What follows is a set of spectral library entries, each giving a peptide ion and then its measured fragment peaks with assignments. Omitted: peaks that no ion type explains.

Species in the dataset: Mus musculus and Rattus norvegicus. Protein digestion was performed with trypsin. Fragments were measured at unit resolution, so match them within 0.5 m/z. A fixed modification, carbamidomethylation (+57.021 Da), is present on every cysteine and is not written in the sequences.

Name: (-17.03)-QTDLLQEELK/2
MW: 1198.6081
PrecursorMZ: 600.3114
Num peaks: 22
260.23 34 y2
389.35 44 y3
413.20 151 a4
436.81 49 y7^2+
441.25 544 b4
494.35 52 y8^2+
500.39 49 y4-H2O
518.35 484 y4
526.28 93 a5
536.39 35 b5-H2O
554.37 615 b5
555.48 34 b5 isotope
628.37 63 y5-H2O
646.45 999 y5
647.35 35 y5 isotope
682.38 80 b6
742.44 37 y6-NH3
759.53 633 y6
811.47 51 b7
872.66 41 y7
940.51 50 b8
1053.66 107 b9
ID confidence: very strong, 99%